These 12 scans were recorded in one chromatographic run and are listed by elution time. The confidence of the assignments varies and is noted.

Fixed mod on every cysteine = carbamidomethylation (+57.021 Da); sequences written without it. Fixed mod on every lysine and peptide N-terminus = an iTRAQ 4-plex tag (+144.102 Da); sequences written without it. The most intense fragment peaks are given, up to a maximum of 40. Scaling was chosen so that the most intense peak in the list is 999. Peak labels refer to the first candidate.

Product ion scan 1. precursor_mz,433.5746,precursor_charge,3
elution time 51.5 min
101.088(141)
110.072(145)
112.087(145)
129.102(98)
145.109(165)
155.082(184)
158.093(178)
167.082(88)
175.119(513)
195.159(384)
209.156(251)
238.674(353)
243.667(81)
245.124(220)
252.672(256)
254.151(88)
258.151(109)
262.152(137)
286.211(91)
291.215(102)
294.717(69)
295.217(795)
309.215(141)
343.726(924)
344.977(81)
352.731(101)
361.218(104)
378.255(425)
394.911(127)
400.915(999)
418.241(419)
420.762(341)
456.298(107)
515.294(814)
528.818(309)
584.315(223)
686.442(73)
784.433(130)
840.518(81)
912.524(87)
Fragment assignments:
mz,ion
175.119,y(1)
262.152,y(2)
361.218,y(3)
418.241,y(4)
515.294,y(5)
258.151,y(5)^2+
209.156,b(1)^2+
252.672,b(2)^2+
309.215,b(3)^2+
158.093,y(1)-17
245.124,y(2)-17
584.315,y(6)-98
243.667,b(2)-18^2+
686.442,b(4)-98
343.726,b(4)-98^2+
840.518,b(6)-98
420.762,b(6)-98^2+
400.915,parent-98^3+
155.082,internal PG
254.151,internal PGV
112.087,imm. R-17
145.109,tag ion
Call: KSLS(+79.97)PGVSR
Confidence in the match: almost certain, 99%
Mass error: +1.6 ppm; Protein match: Apoptotic chromatin condensation inducer in the nucleus (Acin1, Q9JIX8); Order not fixed by the main ion series: none

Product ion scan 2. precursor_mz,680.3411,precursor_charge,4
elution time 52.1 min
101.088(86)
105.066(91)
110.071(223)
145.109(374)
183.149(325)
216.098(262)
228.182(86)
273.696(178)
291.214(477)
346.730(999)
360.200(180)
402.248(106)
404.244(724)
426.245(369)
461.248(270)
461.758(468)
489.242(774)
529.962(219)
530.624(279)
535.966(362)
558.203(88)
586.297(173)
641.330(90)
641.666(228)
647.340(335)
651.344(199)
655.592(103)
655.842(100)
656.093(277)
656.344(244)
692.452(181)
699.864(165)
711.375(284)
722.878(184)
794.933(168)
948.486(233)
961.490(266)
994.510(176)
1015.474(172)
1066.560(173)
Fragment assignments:
mz,ion
291.214,y(1)
692.452,y(3)
346.730,y(3)^2+
404.244,y(4)^2+
461.758,y(5)^2+
360.200,b(2)
489.242,b(3)
586.297,b(4)
1015.474,b(8)
402.248,y(2)-18
961.490,y(13)-98^2+
1066.560,y(15)-98^2+
699.864,b(10)-17^2+
461.248,a(3)
655.842,parent-98^4+
145.109,tag ion
656.093,parent-98^4+ M+1
656.344,parent-98^4+ M+2
Call: SQEPISNDQKVS(+79.97)DDDKEK
Confidence in the match: highly likely, 85%
Also possible: SQEPIS(+79.97)NDQKVSDDDKEK [less likely, 15%]
Mass error: +4.0 ppm; Protein match: Protein LYRIC (Mtdh, Q80WJ7); Order not fixed by the main ion series: S1-Q2, I5-D8, Q9-D13, K16-E17

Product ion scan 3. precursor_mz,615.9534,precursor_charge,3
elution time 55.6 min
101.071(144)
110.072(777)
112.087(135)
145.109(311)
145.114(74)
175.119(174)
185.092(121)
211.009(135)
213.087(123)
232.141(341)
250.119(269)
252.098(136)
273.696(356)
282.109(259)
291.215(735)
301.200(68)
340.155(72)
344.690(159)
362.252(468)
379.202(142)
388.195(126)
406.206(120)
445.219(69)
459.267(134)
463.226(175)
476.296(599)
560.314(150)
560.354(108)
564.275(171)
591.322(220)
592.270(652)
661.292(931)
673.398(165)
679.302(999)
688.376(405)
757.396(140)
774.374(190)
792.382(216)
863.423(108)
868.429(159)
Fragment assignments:
mz,ion
291.215,y(1)
362.252,y(2)
476.296,y(3)
591.322,y(4)
688.376,y(5)
344.690,y(5)^2+
232.141,b(1)
406.206,b(3)
463.226,b(4)
592.270,b(5)
679.302,b(6)
792.382,b(7)
863.423,b(8)
459.267,y(3)-17
757.396,y(6)-98
379.202,y(6)-98^2+
388.195,b(3)-18
445.219,b(4)-18
661.292,b(6)-18
774.374,b(7)-18
564.275,a(5)
185.092,internal PD-28
213.087,internal PD
101.071,imm. Q
145.109,tag ion
Call: SSSGESLAQS(+79.97)PDNAK
Confidence in the match: almost certain, 99%
Mass error: -0.7 ppm; Protein match: Serine-rich coiled-coil domain-containing protein 2 (Ccser2, Q3UHI0); Order not fixed by the main ion series: Q9-S10

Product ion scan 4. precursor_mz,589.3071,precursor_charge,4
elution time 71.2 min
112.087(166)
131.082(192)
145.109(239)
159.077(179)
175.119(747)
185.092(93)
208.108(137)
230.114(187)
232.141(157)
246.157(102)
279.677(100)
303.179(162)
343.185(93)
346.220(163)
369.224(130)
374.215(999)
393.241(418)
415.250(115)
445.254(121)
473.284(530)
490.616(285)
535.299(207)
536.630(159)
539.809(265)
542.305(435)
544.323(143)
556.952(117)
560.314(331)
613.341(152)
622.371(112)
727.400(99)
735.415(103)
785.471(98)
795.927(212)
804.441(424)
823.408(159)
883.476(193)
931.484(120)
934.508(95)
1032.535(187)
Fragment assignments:
mz,ion
175.119,y(1)
279.677,y(5)^2+
785.471,y(7)
393.241,y(7)^2+
622.371,y(10)^2+
415.250,y(10)^3+
735.415,y(12)^2+
490.616,y(12)^3+
232.141,b(1)
303.179,b(2)
374.215,b(3)
473.284,b(4)
560.314,b(5)
883.476,y(8)-17
542.305,b(5)-18
613.341,b(6)-18
346.220,a(3)
131.082,internal SA-28
159.077,internal SA
112.087,imm. R-17
145.109,tag ion
Call: SAAVSASS(+79.97)PEAKDLNGGLRR
Confidence in the match: highly likely, 85%
Also possible: SAAVSAS(+79.97)SPEAKDLNGGLRR [less likely, 15%]
Mass error: -0.1 ppm; Protein match: DNA mismatch repair protein Msh6 (Msh6, P54276); Order not fixed by the main ion series: A6-S8, P9-E10, A11-D13, L14-N15, G16-R19

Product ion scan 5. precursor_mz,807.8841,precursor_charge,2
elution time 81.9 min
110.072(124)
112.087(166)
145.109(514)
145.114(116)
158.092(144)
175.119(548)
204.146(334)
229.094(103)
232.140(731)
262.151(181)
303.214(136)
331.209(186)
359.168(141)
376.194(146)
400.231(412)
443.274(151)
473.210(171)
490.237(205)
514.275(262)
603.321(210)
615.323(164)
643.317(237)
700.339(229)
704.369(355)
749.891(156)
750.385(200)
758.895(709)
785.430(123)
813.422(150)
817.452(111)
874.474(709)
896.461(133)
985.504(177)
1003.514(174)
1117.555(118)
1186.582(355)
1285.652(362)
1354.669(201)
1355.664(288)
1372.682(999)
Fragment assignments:
mz,ion
175.119,y(1)
262.151,y(2)
376.194,y(3)
490.237,y(4)
603.321,y(5)
704.369,y(6)
817.452,y(7)
874.474,y(8)
1003.514,y(9)
1117.555,y(10)
232.140,b(1)
331.209,b(2)
158.092,y(1)-17
359.168,y(3)-17
473.210,y(4)-17
985.504,y(9)-18
1186.582,y(11)-98
1285.652,y(12)-98
400.231,b(3)-98
514.275,b(4)-98
643.317,b(5)-98
700.339,b(6)-98
813.422,b(7)-98
204.146,a(1)
303.214,a(2)
758.895,parent-98^2+
229.094,internal NN
112.087,imm. R-17
145.109,tag ion
Call: SVS(+79.97)NEGLTLNNSR
Confidence in the match: almost certain, 99%
Mass error: +0.3 ppm; Protein match: Calmodulin-regulated spectrin-associated protein 2 (Camsap2, Q8C1B1); Order not fixed by the main ion series: none

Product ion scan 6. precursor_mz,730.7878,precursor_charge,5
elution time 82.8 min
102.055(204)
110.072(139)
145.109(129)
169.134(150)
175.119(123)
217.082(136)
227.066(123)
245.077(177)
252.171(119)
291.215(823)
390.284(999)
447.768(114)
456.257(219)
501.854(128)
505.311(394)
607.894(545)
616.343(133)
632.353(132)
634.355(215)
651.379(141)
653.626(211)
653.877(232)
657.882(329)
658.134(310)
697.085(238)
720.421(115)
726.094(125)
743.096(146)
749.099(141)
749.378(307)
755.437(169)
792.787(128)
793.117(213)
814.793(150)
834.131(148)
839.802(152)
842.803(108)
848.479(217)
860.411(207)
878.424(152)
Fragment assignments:
mz,ion
291.215,y(1)
390.284,y(2)
505.311,y(3)
634.355,y(4)
749.378,y(5)
878.424,y(6)
501.854,b(5)^2+
607.894,b(7)^2+
697.085,b(14)^3+
616.343,y(4)-18
860.411,y(6)-18
217.082,internal ES
227.066,internal ED-18
245.077,internal ED
102.055,imm. E
145.109,tag ion
Call: SLLKKPDGVKESTES(+79.97)SNTTIEDEDVK
Confidence in the match: less likely, 20%
Also possible: SLLKKPDGVKESTESS(+79.97)NTTIEDEDVK [less likely, 20%]; SLLKKPDGVKES(+79.97)TESSNTTIEDEDVK [less likely, 20%]; SLLKKPDGVKESTESSNT(+79.97)TIEDEDVK [less likely, 10%]

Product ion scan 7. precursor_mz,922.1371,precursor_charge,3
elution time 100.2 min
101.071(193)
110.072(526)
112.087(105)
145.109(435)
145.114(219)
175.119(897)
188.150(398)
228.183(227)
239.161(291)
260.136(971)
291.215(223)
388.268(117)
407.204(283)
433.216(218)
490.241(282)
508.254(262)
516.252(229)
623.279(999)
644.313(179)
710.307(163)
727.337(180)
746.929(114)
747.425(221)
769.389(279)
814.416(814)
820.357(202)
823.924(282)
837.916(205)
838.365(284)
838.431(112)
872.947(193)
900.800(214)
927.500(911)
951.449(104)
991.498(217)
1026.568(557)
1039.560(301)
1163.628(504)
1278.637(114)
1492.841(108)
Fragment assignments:
mz,ion
175.119,y(1)
433.216,y(4)
991.498,y(9)
260.136,b(1)
407.204,b(2)
508.254,b(3)
623.279,b(4)
710.307,b(5)
838.365,b(6)
951.449,b(7)
769.389,b(11)^2+
837.916,b(12)^2+
516.252,y(5)-64
644.313,y(6)-64
814.416,y(8)-64
927.500,y(9)-64
1026.568,y(10)-64
1163.628,y(11)-64
1492.841,y(13)-64
490.241,b(3)-18
820.357,b(6)-18
900.800,parent-64^3+
101.071,imm. Q
110.072,imm. H
112.087,imm. R-17
145.109,tag ion
Call: DFTDSQLQEGKHVIGLQM(+15.99)GSNR
Confidence in the match: almost certain, 99%
Mass error: +1.5 ppm; Protein match: Transgelin (Tagln, P37804); Order not fixed by the main ion series: Q8-K11, I14-M18, G19-N21

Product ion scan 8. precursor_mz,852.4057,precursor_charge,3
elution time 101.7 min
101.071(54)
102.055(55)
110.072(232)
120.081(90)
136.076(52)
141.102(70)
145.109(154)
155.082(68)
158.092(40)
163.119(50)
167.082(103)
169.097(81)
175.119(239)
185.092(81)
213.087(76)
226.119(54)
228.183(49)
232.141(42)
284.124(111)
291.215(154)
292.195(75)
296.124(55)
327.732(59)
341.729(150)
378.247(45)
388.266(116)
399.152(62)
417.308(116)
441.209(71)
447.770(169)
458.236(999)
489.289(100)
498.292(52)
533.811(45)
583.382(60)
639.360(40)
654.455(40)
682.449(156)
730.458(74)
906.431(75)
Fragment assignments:
mz,ion
175.119,y(1)
458.236,y(4)
906.431,y(8)
417.308,b(1)
158.092,y(1)-17
441.209,y(4)-17
583.382,b(3)-98
292.195,b(3)-98^2+
682.449,b(4)-98
341.729,b(4)-98^2+
447.770,b(6)-98^2+
498.292,b(7)-98^2+
533.811,b(8)-98^2+
141.102,internal PA-28
155.082,internal PG
167.082,internal SP-18
169.097,internal PA
185.092,internal SP
213.087,internal PD
284.124,internal PAD
399.152,internal PADD
102.055,imm. E
120.081,imm. F
145.109,tag ion
Call: KPS(+79.97)VPDTASPADDSFVDPGER
Confidence in the match: highly likely, 90%
Mass error: +4.7 ppm; Protein match: SH2/SH3 adapter protein Nck1 (Nck1, Q99M51); Order not fixed by the main ion series: P2-D13, S14-D17, P18-E20

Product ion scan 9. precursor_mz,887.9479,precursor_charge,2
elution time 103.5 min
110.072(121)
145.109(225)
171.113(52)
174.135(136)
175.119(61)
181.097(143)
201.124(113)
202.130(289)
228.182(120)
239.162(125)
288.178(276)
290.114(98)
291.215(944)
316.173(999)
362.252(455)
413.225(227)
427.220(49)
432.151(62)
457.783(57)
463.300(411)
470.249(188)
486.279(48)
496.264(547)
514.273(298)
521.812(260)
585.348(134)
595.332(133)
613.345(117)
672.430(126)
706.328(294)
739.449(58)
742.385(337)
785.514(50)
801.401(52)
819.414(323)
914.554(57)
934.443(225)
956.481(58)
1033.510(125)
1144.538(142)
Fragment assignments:
mz,ion
291.215,y(1)
362.252,y(2)
463.300,y(3)
706.328,y(4)
819.414,y(5)
934.443,y(6)
1033.510,y(7)
202.130,b(1)
316.173,b(2)
413.225,b(3)
514.273,b(4)
613.345,b(5)
742.385,b(6)
956.481,b(8)
801.401,y(5)-18
1144.538,y(8)-18
496.264,b(4)-18
595.332,b(5)-18
174.135,a(1)
288.178,a(2)
486.279,a(4)
585.348,a(5)
201.124,internal TV
427.220,internal PTVE
145.109,tag ion
Call: GNPTVEVDLY(+79.97)TAK
Confidence in the match: almost certain, 99%
Mass error: +1.1 ppm; Order not fixed by the main ion series: none

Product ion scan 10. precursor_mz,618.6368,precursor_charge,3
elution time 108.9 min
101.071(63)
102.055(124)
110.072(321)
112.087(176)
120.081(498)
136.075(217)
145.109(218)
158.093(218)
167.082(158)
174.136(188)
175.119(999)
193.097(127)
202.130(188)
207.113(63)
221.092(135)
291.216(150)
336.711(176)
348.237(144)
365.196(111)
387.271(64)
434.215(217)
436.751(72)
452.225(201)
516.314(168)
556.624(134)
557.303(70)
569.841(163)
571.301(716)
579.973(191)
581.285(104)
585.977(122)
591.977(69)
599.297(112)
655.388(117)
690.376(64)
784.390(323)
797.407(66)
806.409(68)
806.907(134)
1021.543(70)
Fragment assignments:
mz,ion
175.119,y(1)
387.271,y(3)
516.314,y(4)
336.711,y(5)^2+
436.751,y(7)^2+
202.130,b(1)
365.196,b(2)
452.225,b(3)
599.297,b(4)
158.093,y(1)-17
655.388,y(5)-17
434.215,b(3)-18
581.285,b(4)-18
174.136,a(1)
571.301,a(4)
585.977,parent-98^3+
102.055,imm. E
112.087,imm. R-17
120.081,imm. F
136.075,imm. Y
145.109,tag ion
Call: GYSFTT(+79.97)TAEREIVR
Confidence in the match: less likely, 35%
Also possible: GYSFTTT(+79.97)AEREIVR [less likely, 30%]; GYSFT(+79.97)TTAEREIVR [less likely, 30%]

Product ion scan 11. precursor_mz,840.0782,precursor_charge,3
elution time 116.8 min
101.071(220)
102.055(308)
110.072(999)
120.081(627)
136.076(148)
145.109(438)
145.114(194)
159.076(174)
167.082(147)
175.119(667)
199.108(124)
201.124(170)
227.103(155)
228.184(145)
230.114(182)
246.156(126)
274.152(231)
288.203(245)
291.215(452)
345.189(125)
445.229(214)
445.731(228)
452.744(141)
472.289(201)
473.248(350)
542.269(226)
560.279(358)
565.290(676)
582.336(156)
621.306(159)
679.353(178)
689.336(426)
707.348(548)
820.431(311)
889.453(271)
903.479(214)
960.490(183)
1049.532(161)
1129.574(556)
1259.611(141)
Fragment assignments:
mz,ion
175.119,y(1)
274.152,b(1)
345.189,b(2)
473.248,b(3)
560.279,b(4)
707.348,b(5)
820.431,b(6)
1049.532,b(9)
903.479,y(7)-98
1129.574,y(9)-98
565.290,y(9)-98^2+
542.269,b(4)-18
689.336,b(5)-18
889.453,b(7)-18
960.490,b(8)-18
246.156,a(1)
679.353,a(5)
1259.611,parent^2+
159.076,internal SA
199.108,internal EP-28
201.124,internal IS
227.103,internal EP
230.114,internal SAA
101.071,imm. Q
102.055,imm. E
120.081,imm. F
145.109,tag ion
Call: EAQSFISAAIEPESGKS(+79.97)NER
Confidence in the match: about even, 55%
Also possible: EAQSFISAAIEPES(+79.97)GKSNER [about even, 40%]
Protein match: Splicing regulatory glutamine/lysine-rich protein 1 (Srek1, Q8BZX4)

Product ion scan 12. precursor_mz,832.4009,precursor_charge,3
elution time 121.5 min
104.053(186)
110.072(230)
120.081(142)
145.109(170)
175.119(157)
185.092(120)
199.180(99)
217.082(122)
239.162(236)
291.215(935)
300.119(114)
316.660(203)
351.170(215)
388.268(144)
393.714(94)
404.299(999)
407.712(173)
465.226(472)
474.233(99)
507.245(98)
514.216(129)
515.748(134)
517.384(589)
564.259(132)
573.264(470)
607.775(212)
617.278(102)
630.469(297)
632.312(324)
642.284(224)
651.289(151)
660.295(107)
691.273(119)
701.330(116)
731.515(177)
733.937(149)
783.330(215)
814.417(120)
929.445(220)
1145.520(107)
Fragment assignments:
mz,ion
291.215,y(1)
404.299,y(2)
517.384,y(3)
630.469,y(4)
731.515,y(5)
632.312,b(4)
316.660,b(4)^2+
514.216,b(7)^2+
701.330,b(5)-98
351.170,b(5)-98^2+
814.417,b(6)-98
407.712,b(6)-98^2+
929.445,b(7)-98
465.226,b(7)-98^2+
515.748,b(8)-98^2+
1145.520,b(9)-98
573.264,b(9)-98^2+
660.295,b(11)-98^2+
783.330,b(13)-98^2+
217.082,internal DT
104.053,imm. M
145.109,tag ion
Call: ERSDS(+79.97)LDTDSSMDTTLILK
Confidence in the match: almost certain, 99%
Mass error: +2.2 ppm; Protein match: Centrosomal protein of 170 kDa (Cep170, Q6A065); Order not fixed by the main ion series: E1-D4, S5-D7, T8-T14

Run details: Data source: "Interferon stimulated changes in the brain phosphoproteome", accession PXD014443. In terms of species, the sample is from Mus musculus. Sample conditions: material: primary astrocytes; extract: singly phosphorylated peptides; fraction: 2. The digestion used trypsin. Measurements were performed with Q Exactive as the instrument.